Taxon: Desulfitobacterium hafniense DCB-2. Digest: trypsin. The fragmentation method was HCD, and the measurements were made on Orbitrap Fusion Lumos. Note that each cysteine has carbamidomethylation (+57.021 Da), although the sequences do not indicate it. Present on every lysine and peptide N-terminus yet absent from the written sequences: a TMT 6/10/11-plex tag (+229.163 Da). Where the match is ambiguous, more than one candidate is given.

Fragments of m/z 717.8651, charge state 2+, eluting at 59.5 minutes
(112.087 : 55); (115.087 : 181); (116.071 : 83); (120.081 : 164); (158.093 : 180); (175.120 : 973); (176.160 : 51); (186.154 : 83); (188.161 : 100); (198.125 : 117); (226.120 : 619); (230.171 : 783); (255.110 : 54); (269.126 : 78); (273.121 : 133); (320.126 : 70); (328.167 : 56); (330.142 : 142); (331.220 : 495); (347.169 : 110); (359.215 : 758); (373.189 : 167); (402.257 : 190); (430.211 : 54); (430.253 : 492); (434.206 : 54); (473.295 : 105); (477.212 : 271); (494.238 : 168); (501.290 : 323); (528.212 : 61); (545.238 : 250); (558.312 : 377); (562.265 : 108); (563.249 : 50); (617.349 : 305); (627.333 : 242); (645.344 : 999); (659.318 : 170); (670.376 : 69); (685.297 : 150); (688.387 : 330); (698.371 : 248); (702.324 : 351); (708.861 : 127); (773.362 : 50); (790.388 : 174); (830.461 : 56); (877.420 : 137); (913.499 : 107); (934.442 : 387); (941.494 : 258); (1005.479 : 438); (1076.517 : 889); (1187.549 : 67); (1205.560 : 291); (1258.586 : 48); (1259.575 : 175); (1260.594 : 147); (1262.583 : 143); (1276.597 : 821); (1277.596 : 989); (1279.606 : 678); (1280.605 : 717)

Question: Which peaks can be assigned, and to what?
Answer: 645.344 = b5, 175.120 = y1, 1076.517 = y11, 230.171 = intact tag, 359.215 = b1, 226.120 = internal PQ, 331.220 = a1, 430.253 = b2, 1005.479 = y10, 934.442 = y9, 558.312 = b4, 702.324 = y6-NH3, 501.290 = b3, 617.349 = a5, 477.212 = y4-NH3, 941.494 = b8, 545.238 = internal PQFGD, 698.371 = b6-H2O, 627.333 = b5-H2O, 402.257 = a2, 158.093 = y1-NH3, 790.388 = y7, 494.238 = y4, 373.189 = internal PQF, 120.081 = imm(F), 330.142 = y3-NH3, 877.420 = y8, 273.121 = y2-NH3, 708.861 = parent-H2O^2+, 198.125 = internal PQ-CO, 347.169 = y3, 913.499 = a8, 473.295 = a3, 320.126 = internal FGD, 112.087 = imm(R-NH3), 430.211 = y8-H2O^2+, 773.362 = y7-NH3

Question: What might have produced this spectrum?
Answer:
#1 EAAGSAPQFGDR (prob. 0.99)

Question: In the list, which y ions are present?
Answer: y1, y3, y4, y7, y8, y9, y10 and y11.

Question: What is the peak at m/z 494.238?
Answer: The ion y4 gives the peak at m/z 494.238; it corresponds to the last 4 residues (FGDR), charge 1+.

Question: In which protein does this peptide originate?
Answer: Delta-aminolevulinic acid dehydratase (Dhaf_3351, B8G2L9), residues 205 to 216.

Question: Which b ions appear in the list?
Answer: b1, b2, b3, b4, b5 and b8.